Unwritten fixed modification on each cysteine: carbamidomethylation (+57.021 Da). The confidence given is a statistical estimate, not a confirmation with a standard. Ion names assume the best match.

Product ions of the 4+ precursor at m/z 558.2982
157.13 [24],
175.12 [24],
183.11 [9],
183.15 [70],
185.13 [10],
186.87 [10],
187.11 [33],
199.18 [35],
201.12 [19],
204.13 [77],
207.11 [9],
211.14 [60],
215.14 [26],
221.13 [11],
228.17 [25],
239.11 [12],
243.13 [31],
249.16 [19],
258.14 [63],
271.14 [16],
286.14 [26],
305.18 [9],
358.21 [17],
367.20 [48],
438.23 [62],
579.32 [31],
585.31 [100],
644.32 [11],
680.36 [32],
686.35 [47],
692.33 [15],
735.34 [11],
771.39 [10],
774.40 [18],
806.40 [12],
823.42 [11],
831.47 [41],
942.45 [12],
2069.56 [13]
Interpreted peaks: 204.13 y2 +GK, 367.20 y3 +Y, 438.23 y4 +A, 585.31 y5 +F, 686.35 y6 +T, 823.42 y15^2, 228.17 b2 +VK, 187.11 y2-17, 692.33 y13-18^2, 211.14 b2-17, 183.11 LS-18 internal, 201.12 LS internal, 258.14 GLS internal, 358.21 PLF internal
Proposed sequence: VKPLFPFGHGLSYTTFAYGK, probability 90%
PTMs: none
Elemental formula: C110H156N24O26
Error: +0.6 ppm
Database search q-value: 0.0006
Source protein: Beta-glucosidase (SAMN05444388_104196, A0A1M5MJ83)
Position in protein: 607-626
Taxon: Flavobacterium johnsoniae
Precursor neutral mass: 2229.164 Da

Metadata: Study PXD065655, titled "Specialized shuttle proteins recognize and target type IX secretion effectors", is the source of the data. The sample under study is from Flavobacterium johnsoniae. The sample: strain: CJ1827 (streptomycin-resistant derivative of ATCC 17061); material: cell lysate; medium: Casitone Yeast Extract (CYE); extract: anti-GFP co-immunoprecipitation after DSSO cross-linking. Protease for the digest: trypsin. What were the spectra measured on? Q Exactive Plus. These are deconvoluted peaks, so an ion of higher charge, the precursor included, can appear at its 1+ m/z.